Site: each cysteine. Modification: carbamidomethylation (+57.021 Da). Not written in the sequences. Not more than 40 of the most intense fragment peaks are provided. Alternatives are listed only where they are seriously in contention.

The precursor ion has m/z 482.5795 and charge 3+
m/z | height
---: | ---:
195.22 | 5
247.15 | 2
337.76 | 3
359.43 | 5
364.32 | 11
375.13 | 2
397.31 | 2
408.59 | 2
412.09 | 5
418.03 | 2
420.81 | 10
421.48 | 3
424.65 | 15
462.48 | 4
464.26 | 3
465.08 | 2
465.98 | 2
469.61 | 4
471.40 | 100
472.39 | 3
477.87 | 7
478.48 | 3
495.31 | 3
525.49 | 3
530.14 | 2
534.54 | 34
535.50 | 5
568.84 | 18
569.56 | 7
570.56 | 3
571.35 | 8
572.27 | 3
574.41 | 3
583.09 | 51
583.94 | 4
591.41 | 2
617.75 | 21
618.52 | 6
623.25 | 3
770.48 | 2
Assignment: NPS[Phospho]LNIRPDLAR (prob. 99%)
PTMs: phosphorylation on S3; Chemical formula: C58H101N20O21P; Theoretical neutral mass: 1444.7188 Da; Explained intensity: 29%; Cleavages seen: 4 of 11; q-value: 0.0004; Observed mass: 1444.717 Da
Marked peaks: 534.54 -> y(9)^2, 617.75 -> y(10)^2 or y(11)-H3PO4^2, 568.84 -> y(10)-H3PO4^2, 364.32 -> y(6)^2, 420.81 -> y(7)^2, 571.35 -> y(5), 572.27 -> y(5) M+1, 495.31 -> b(9)-H3PO4^2

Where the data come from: Recorded for this sample: organism: Chlamydomonas reinhardtii; material: cells; genotype: wild type; medium: photoautotrophic, nitrogen-deficient, air with 5% CO2. The enzyme used for digestion was trypsin. MS/MS acquired on LTQ Orbitrap. Low-resolution MS/MS; allow 0.5 m/z on fragment masses.